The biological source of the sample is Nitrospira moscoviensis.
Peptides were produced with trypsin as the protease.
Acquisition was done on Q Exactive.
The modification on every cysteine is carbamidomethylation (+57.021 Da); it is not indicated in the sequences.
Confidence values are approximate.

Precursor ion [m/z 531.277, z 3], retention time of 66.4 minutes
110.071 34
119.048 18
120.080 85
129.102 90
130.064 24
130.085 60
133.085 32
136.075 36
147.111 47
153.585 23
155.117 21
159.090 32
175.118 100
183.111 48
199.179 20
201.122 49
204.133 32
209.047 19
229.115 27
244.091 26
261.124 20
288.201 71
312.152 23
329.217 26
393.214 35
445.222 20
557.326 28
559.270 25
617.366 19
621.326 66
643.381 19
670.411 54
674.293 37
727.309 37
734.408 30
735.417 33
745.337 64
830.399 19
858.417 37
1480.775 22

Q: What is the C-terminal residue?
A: It is lysine (K).

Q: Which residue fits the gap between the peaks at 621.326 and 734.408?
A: Spacing 113.082 -> leucine or isoleucine (L/I), residue mass 113.084.

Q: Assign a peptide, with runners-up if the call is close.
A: KDLSDDALLDLM[+15.9949]VK (high)

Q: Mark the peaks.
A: 147.111 (y1 +K), 393.214 (y3 +M[+15.9949]V), 621.326 (y5 +DL), 734.408 (y6 +L), 559.270 (b5), 674.293 (b6 +D), 745.337 (b7 +A), 858.417 (b8 +L), 129.102 (y1-H2O), 130.085 (y1-NH3), 557.326 (y5-CH4SO), 670.411 (y6-CH4SO), 329.217 (a3)

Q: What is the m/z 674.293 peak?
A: That's b6 at m/z 674.293, in other words the first 6 residues (KDLSDD), charge 1+.

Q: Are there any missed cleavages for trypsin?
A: Total missed: 1 (after K1).

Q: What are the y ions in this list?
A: y1, y3, y5 and y6.